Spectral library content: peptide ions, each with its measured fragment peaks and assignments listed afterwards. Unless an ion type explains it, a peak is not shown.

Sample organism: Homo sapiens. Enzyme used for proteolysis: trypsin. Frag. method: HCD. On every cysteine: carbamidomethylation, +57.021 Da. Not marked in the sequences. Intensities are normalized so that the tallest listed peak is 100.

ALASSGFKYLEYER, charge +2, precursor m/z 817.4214
120.08 54 immonium F
157.13 63 a2
175.12 50 y1
185.13 65 b2
256.17 11 b3
467.23 45 y3
596.28 24 y4
709.36 47 y5
872.42 100 y6
1000.52 65 y7
How sure: 99%

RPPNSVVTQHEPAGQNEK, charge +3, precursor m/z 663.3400
110.07 50 immonium H
129.10 10 y1-H2O
130.09 5 y1-NH3
147.11 9 y1
230.11 2 int(TQ)
239.11 4 int(HE-CO)
244.09 1 int(NE)
249.10 5 int(HE-H2O)
258.14 5 y2-H2O
267.11 10 int(HE)
276.16 3 y2
354.18 6 int(PAGQ)
367.17 1 int(TQH)
373.17 3 y3-NH3
390.20 6 y3
395.17 1 int(QHE)
468.22 2 int(PAGQN)
496.22 1 int(TQHE)
518.26 1 y4
534.28 2 b5-H2O
552.29 6 b5
557.27 2 y5-H2O
558.25 1 y5-NH3
575.28 9 y5
597.26 6 int(PAGQNE)
623.33 4 b11^2
646.32 6 y6
651.36 14 b6
722.43 5 a7
725.36 6 y7-H2O
726.34 6 y7-NH3
743.37 100 y7
750.42 15 b7
833.47 4 b8-H2O
851.48 10 b8
854.41 8 y8-H2O
872.41 13 y8
951.54 7 a9
961.52 1 b9-H2O
979.53 46 b9
1009.48 10 y9
1116.59 3 b10
1245.64 7 b11
How sure: 99%

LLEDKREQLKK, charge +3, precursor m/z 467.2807
101.11 2 immonium K
102.06 2 immonium E
129.10 91 y1-H2O
130.09 23 y1-NH3
147.11 31 y1
199.18 94 a2
215.14 6 int(LE-CO)
227.18 26 b2
242.19 2 int(LK)
243.13 5 int(LE)
275.21 11 y2
392.25 11 y6-H2O^2
401.25 5 y6^2
429.58 11 y10^3
456.29 6 y7-H2O^2
461.28 7 precursor-H2O^3
465.30 61 y7^2
522.81 22 y8^2
578.33 31 y9-H2O^2
587.33 100 y9^2
634.87 10 y10-H2O^2
635.37 12 y10-H2O^2+i
643.88 92 y10^2
645.39 2 y5
783.48 11 y6-H2O
801.49 4 y6
984.54 4 a8
1012.54 8 b8
How sure: 99%

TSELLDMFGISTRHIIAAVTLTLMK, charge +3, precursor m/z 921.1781
120.08 12 immonium F
147.11 16 y1
161.09 14 a2
171.08 13 b2-H2O
189.09 23 b2
278.16 22 y2
300.12 41 b3-H2O
318.13 62 b3
403.22 14 a4
413.21 16 b4-H2O
431.22 55 b4
492.29 18 y4
526.29 14 b5-H2O
544.30 24 b5
655.90 13 y12^2
659.32 20 b6
794.90 34 b14^2
827.99 51 y15^2
851.44 60 b15^2
851.94 89 b15^2+i
858.48 17 y23^3
876.53 20 y8
907.98 34 b16^2
913.05 74 y17^2
915.17 19 precursor-H2O^3
943.50 16 b17^2
944.00 22 b17^2+i
947.57 28 y9
986.58 64 y18^2
1052.10 41 y19^2
1060.65 59 y10
1079.07 11 b20^2
1109.62 100 y20^2
1166.16 79 y21^2
1173.73 14 y11
1177.13 12 b22-H2O^2
1222.71 22 y22^2
1234.18 15 b23-NH3^2
1287.22 11 y23^2
1287.72 23 y23^2+i
How sure: 99%

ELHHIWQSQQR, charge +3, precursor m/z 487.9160
101.07 21 immonium Q
110.07 40 immonium H
159.09 80 immonium W
175.12 19 y1
215.14 52 a2
243.13 12 b2
275.12 7 int(HH)
286.15 5 y2-NH3
303.18 7 y2
362.18 14 b3-H2O
380.19 8 b3
388.21 5 int(LHH)
399.71 22 b6-H2O^2
408.19 5 y6-NH3^2
431.23 16 y3
463.74 5 b7-H2O^2
482.24 5 precursor-NH3^3
499.24 34 b4-H2O
517.25 17 b4
518.27 100 y4
541.78 15 y8^2
610.30 7 y9^2
612.32 29 b5-H2O
628.31 7 y5-H2O
629.30 41 y5-NH3
646.33 61 y5
798.39 14 b6-H2O
832.40 17 y6
945.48 7 y7
How sure: 99%